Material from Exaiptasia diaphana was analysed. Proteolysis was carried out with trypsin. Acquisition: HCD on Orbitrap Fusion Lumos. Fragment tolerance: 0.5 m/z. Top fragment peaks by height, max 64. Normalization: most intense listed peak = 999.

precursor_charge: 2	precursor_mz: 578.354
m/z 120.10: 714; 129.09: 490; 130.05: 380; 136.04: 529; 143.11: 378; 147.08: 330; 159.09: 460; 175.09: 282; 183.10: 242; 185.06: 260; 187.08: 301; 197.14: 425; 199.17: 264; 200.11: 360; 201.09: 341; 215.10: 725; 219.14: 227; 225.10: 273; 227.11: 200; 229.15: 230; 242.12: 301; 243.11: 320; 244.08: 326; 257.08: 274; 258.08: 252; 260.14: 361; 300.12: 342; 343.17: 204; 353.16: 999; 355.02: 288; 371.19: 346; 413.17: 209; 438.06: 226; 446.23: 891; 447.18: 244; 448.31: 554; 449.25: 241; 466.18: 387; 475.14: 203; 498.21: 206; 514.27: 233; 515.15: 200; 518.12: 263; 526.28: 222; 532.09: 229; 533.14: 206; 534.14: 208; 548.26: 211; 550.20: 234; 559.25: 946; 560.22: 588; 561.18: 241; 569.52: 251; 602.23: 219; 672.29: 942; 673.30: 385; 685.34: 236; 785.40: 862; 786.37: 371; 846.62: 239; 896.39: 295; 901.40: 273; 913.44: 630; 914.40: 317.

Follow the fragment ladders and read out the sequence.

With a charge of 2+, the precursor at m/z 578.354 amounts to 1154.693 Da as a neutral molecule.

Start at 19.018 (water plus a proton) and follow the y series from the C-terminus:
y1 147.08: +128.06 = K/Q
y2 260.14: +113.06 = L/I
y 446.23: +186.09 = possibly W, or A + D, or E + G, or S + V
y 559.25: +113.02 = L/I
y 672.29: +113.04 = L/I
y 785.40: +113.11 = L/I
y 913.44: +128.04 = K/Q
Subtract the last y ion from the whole peptide (MH+): 242.26 = possibly E + L/I, or K/Q + N

b ladder as read from the N-terminus, with a proton (1.007) as the base:
b2 243.11: +242.10 = possibly E + L/I, or K/Q + N
b3 371.19: +128.08 = K/Q
b 896.39: +525.20 = a gap (residues unknown)
Final b -> MH+ less water: 241.30 = possibly K/Q + L/I

Result: <gap 242.10>(K/Q)LLL<gap 186.09>L(K/Q), incomplete where a mass is shown. L stands for leucine or isoleucine, which have the same mass.

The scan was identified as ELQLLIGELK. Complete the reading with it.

The gap of 242.10 is EL, calculated 242.127.
The gap of 186.09 is GE, calculated 186.064.
Total: 1154.691 Da calculated, 1154.693 Da from the precursor.

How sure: 0.99
What each peak is: y1 at 147.08, y2 at 260.14, y4 at 446.23, y5 at 559.25, y6 at 672.29, y7 at 785.40, y8 at 913.44, b2 at 243.11, b3 at 371.19, b8 at 896.39, y1-H2O at 129.09, y2-H2O at 242.12, b2-H2O at 225.10, b3-H2O at 353.16, b4-H2O at 466.18, a2 at 215.10, a3 at 343.17, p-H2O++ at 569.52, y4 isotope at 447.18, y6 isotope at 673.30, y7 isotope at 786.37, y8 isotope at 914.40